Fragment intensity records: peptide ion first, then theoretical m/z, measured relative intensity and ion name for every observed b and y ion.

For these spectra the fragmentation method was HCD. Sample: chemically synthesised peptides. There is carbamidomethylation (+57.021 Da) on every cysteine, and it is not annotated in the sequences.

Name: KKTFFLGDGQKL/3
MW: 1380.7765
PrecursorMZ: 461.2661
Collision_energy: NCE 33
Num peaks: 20
129.10 719 b2 2+
132.10 90 y1
253.16 20 b4 2+
257.20 110 b2
260.20 470 y2
280.66 30 y5 2+
309.17 10 y6 2+
326.69 60 b5 2+
358.24 20 b3
365.71 50 y7 2+
383.24 40 b6 2+
388.26 30 y3
445.28 330 y4
505.31 100 b4
560.30 170 y5
617.33 999 y6
625.85 10 b11 2+
652.38 270 b5
730.41 160 y7
765.47 30 b6

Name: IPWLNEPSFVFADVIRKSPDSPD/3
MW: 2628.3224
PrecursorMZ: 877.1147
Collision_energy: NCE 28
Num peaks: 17
211.14 250 b2
231.10 500 y2
318.13 250 y3
373.17 250 y7 2+
397.22 375 b3
510.31 125 b4
530.21 250 y5
557.30 125 y10 2+
753.39 125 b6
938.98 999 y17 2+
1003.50 250 y18 2+
1050.57 125 b18 2+
1060.52 874 y19 2+
1117.06 500 y20 2+
1156.61 125 b20 2+
1200.12 125 b21 2+
1210.10 500 y21 2+

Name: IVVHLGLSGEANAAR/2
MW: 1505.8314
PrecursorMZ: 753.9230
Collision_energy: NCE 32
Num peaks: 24
175.12 80 y1
213.16 190 b2
246.16 10 y2
312.23 20 b3
317.19 10 y3
431.24 10 y4
449.29 300 b4
502.27 80 y5
562.37 150 b5
598.31 460 y12 2+
619.39 60 b6
631.32 20 y6
647.85 150 y13 2+
688.34 110 y7
697.38 30 y14 2+
732.48 40 b7
775.37 260 y8
819.51 10 b8
888.45 120 y9
945.47 999 y10
1005.57 10 b10
1058.56 559 y11
1195.62 180 y12
1294.69 50 y13

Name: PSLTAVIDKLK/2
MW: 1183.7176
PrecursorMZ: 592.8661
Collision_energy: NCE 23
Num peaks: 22
147.11 314 y1
185.09 427 b2
260.20 225 y2
298.18 427 b3
388.29 539 y3
399.22 404 b4
470.26 303 b5
500.82 359 y9 2+
503.32 270 y4
519.81 56 b10 2+
544.34 561 y10 2+
569.33 382 b6
616.40 438 y5
682.41 180 b7
715.47 707 y6
786.51 696 y7
797.44 404 b8
887.56 999 y8
925.54 123 b9
1000.64 517 y9
1038.62 382 b10
1087.67 337 y10

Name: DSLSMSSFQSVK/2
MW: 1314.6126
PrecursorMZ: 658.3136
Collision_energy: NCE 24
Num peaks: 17
147.11 90 y1
203.07 130 b2
246.18 20 y2
316.15 100 b3
333.21 120 y3
403.18 190 b4
461.27 60 y4
500.74 20 y9 2+
534.22 20 b5
557.28 150 y10 2+
608.34 100 y5
621.25 40 b6
695.37 270 y6
782.40 779 y7
913.44 490 y8
1000.48 999 y9
1113.56 80 y10

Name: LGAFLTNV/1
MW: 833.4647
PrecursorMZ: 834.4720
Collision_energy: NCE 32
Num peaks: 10
171.11 160 b2
232.13 310 y2
242.15 819 b3
333.18 240 y3
389.22 999 b4
446.26 100 y4
502.30 200 b5
593.33 30 y5
603.35 120 b6
717.39 60 b7

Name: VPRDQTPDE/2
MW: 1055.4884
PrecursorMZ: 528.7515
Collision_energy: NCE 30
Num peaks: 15
148.06 170 y1
197.13 30 b2
263.09 80 y2
349.19 30 b6 2+
360.14 919 y3
397.71 20 b7 2+
455.22 120 b8 2+
461.19 60 y4
468.26 40 b4
479.22 160 y8 2+
596.32 110 b5
697.36 999 b6
860.37 40 y7
909.44 210 b8
957.43 190 y8

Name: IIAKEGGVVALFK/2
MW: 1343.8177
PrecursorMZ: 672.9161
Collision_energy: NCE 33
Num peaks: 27
147.11 400 y1
227.18 709 b2
294.18 599 y2
298.21 170 b3
407.27 210 y3
426.31 40 b4
434.27 90 b9 2+
469.79 100 b10 2+
478.30 280 y4
524.31 450 y10 2+
555.35 190 b5
559.83 629 y11 2+
577.37 170 y5
612.37 20 b6
616.37 250 y12 2+
669.39 30 b7
676.44 30 y6
733.46 110 y7
768.46 150 b8
790.48 649 y8
867.53 90 b9
919.52 999 y9
938.57 230 b10
1047.62 320 y10
1051.65 110 b11
1118.66 759 y11
1198.72 30 b12

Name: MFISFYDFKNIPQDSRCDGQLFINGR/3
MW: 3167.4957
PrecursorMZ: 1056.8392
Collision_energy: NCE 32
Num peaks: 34
175.12 119 y1
232.14 33 y2
279.12 999 b2
346.18 65 y3
392.20 195 b3
459.27 54 y4
479.23 98 b4
606.34 65 y5
626.30 76 b5
711.85 739 y12 2+
719.42 33 y6
769.36 43 y13 2+
789.36 33 b6
833.39 22 y14 2+
847.48 22 y7
873.91 65 b14 2+
881.92 890 y15 2+
904.50 597 y8
938.46 195 y16 2+
995.48 423 y17 2+
1019.53 33 y9
1059.53 185 y18 2+
1133.06 434 y19 2+
1179.55 33 y10
1190.58 304 y20 2+
1272.11 293 y21 2+
1293.60 43 b10
1345.64 141 y22 2+
1355.63 43 b22 2+
1389.16 239 y23 2+
1406.68 76 b11
1422.69 98 y12
1445.70 87 y24 2+
1746.82 65 b14

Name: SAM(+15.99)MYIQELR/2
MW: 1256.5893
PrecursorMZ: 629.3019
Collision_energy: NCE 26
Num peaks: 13
159.08 160 b2
175.12 180 y1
288.20 130 y2
306.11 569 b3
417.25 210 y3
437.15 170 b4
545.30 649 y4
550.27 869 y8 2+
600.22 220 b5
658.39 989 y5
821.45 999 y6
952.49 949 y7
1099.53 130 y8

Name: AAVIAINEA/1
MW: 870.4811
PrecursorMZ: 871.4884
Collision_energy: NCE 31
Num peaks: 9
143.08 60 b2
219.10 30 y2
242.15 769 b3
333.14 130 y3
355.23 729 b4
426.27 999 b5
446.22 50 y4
539.36 100 b6
782.44 50 b8

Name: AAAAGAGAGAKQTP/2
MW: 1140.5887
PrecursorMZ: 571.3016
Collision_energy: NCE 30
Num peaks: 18
143.08 440 b2
214.12 999 b3
285.16 350 b4
342.18 490 b5
345.18 80 y3
413.21 250 b6
464.75 70 y11 2+
470.24 180 b7
500.26 60 y12 2+
541.27 130 b8
544.31 170 y5
601.33 350 y6
672.37 230 y7
729.39 629 y8
800.43 210 y9
857.45 699 y10
928.48 250 y11
999.52 80 y12